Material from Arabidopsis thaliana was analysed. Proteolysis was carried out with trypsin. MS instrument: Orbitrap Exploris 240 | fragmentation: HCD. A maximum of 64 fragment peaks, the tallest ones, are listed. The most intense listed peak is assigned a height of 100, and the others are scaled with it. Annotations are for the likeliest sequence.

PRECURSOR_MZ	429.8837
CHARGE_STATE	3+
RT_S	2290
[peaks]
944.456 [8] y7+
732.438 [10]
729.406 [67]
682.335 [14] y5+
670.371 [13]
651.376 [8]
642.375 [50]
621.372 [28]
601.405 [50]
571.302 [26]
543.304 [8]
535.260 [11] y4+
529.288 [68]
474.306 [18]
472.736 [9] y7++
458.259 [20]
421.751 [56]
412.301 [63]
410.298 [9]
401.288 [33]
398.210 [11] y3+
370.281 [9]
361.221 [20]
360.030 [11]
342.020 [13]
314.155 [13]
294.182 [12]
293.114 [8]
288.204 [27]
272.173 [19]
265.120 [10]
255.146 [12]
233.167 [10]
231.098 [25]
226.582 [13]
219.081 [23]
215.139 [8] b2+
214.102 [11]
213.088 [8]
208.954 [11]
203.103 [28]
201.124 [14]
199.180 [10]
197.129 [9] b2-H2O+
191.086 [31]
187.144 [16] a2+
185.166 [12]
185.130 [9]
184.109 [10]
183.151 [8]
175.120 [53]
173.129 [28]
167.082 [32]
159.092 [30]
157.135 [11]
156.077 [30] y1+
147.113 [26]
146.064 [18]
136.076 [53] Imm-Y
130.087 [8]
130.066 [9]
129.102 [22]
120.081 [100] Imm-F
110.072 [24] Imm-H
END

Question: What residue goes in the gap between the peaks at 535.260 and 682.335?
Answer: The spacing comes out at 147.075. That corresponds to phenylalanine (F), residue mass 147.068.

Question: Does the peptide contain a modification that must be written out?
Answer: No, none to report.

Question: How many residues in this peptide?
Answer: 10 residues.

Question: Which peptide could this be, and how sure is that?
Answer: LTEYVFHLEH (confidence 99%)

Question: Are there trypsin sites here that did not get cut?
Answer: The peptide contains none.